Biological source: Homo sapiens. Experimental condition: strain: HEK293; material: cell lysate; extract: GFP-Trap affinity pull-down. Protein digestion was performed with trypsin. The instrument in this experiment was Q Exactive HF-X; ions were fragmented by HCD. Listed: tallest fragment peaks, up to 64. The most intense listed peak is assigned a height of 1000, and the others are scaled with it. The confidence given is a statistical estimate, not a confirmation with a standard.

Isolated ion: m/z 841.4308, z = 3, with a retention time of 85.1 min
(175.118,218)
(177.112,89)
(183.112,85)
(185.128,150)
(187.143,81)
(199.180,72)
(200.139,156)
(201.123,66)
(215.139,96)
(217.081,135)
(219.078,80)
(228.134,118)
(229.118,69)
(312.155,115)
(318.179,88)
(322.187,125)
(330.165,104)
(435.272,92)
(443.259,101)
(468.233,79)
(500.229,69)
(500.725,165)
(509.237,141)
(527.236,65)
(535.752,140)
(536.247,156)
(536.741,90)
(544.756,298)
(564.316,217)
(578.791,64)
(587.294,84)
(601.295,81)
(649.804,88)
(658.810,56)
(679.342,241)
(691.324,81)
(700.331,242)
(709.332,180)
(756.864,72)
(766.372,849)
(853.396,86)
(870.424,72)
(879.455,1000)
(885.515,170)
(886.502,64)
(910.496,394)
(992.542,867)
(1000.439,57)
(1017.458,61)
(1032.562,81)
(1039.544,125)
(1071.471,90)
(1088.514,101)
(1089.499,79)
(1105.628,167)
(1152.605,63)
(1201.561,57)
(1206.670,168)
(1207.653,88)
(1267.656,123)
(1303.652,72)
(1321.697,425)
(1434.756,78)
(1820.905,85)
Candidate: QVEKANEAM[Oxidation]AIDTLLISDELFR
Confidence: 99%
Not ruled out: none close
Mods: oxidation on M9
Backbone bonds with an ion: 15 of 21
From protein: Protein pelota homolog (PELO, Q9BRX2)
Location: 298-319
Protein's organism: Homo sapiens
Fragment annotation: 175.118 -> y1 | 322.187 -> y2 | 435.272 -> y3 | 564.316 -> y4 | 679.342 -> y5 | 766.372 -> y6 | 879.455 -> y7 | 992.542 -> y8 | 1105.628 -> y9 | 1206.670 -> y10 | 1321.697 -> y11 | 228.134 -> b2 | 870.424 -> b8 | 1017.458 -> b9 | 509.237 -> b9^2 | 1088.514 -> b10 | 544.756 -> b10^2 | 601.295 -> b11^2 | 658.810 -> b12^2 | 709.332 -> b13^2 | 853.396 -> b8-NH3 | 1000.439 -> b9-NH3 | 500.229 -> b9-H2O^2 | 500.725 -> b9-NH3^2 | 1071.471 -> b10-NH3 | 535.752 -> b10-H2O^2 | 536.247 -> b10-NH3^2 | 649.804 -> b12-H2O^2 | 700.331 -> b13-H2O^2 | 756.864 -> b14-H2O^2 | 200.139 -> a2 | 183.112 -> IS-H2O internal | 185.128 -> AI internal | 187.143 -> TL-CO internal | 201.123 -> IS internal | 215.139 -> TL internal | 217.081 -> DT internal | 219.078 -> AM[Oxidation] internal | 229.118 -> VE internal | 312.155 -> IDT-H2O internal | 330.165 -> IDT internal